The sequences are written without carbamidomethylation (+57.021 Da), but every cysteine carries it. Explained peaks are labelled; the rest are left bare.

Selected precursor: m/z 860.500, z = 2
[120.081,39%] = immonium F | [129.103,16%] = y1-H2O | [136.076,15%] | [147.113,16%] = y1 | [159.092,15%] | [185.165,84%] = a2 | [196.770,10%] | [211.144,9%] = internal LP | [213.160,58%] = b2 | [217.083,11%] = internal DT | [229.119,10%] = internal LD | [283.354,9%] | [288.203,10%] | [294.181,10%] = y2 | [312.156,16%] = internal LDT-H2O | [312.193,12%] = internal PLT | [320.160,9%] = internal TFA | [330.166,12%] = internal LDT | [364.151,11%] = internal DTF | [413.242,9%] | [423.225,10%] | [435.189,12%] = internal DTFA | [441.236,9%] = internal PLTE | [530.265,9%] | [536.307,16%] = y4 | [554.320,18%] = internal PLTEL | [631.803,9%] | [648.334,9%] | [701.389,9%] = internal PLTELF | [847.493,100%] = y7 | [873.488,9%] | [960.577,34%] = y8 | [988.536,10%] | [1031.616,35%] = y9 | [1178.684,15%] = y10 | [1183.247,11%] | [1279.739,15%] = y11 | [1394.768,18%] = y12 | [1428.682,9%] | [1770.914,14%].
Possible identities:
* LVLDTFALPLTELFK, very high, 98%
Molecular formula: C84H134N16O22; Explained intensity: 79%; Cleavages seen: 10 of 14; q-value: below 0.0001; Observed mass: 1718.985 Da; Residues whose order the peaks leave open: L1-V2, P9-T11, E12-L13

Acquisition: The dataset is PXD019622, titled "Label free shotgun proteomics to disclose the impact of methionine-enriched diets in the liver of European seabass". Derived from Dicentrarchus labrax. Experimental condition: material: liver; time: 85 days of feeding. Peptides were produced with trypsin as the protease. The spectra were recorded on Q Exactive.